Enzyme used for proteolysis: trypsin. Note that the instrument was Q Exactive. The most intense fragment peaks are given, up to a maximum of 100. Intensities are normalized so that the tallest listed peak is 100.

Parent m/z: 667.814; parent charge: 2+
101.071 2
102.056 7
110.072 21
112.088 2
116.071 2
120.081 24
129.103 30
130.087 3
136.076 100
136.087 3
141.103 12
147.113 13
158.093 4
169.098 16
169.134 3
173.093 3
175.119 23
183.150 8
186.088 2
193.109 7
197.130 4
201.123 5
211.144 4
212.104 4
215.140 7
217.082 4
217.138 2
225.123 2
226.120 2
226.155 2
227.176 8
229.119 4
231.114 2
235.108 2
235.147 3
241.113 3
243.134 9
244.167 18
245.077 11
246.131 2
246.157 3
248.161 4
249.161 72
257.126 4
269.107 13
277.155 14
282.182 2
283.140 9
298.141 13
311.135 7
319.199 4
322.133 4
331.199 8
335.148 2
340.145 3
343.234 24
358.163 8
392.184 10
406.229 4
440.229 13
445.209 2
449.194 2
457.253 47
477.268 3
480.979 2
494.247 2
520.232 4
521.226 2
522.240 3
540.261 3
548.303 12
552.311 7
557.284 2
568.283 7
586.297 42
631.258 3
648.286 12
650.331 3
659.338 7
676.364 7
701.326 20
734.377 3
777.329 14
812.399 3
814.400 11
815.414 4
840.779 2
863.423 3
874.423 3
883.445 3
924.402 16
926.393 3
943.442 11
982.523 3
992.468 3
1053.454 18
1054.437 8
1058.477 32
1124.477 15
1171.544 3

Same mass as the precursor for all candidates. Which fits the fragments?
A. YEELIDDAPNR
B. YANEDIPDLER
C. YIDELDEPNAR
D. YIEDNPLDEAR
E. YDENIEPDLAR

Option C.

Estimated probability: 99%
Annotation: y1 +R = 175.119, y2 +A = 246.157, y4 +PN = 457.253, y5 +E = 586.297, y6 +D = 701.326, y7 +L = 814.400, y8 +E = 943.442, y9 +D = 1058.477, b2 +YI = 277.155, b3 +D = 392.184, b4 +E = 521.226, y1-17 = 158.093, y4-17 = 440.229, y5-18 = 568.283, a2 = 249.161, internal NA = 186.088, internal ID-28 = 201.123, internal PN = 212.104, internal EL-28 = 215.140, internal DE-28 = 217.082, internal EL-18 = 225.123, internal ID = 229.119, internal EL = 243.134, internal DE = 245.077, internal PNA = 283.140, internal IDE = 358.163, E immonium = 102.056, R-17 immonium = 112.088, Y immonium = 136.076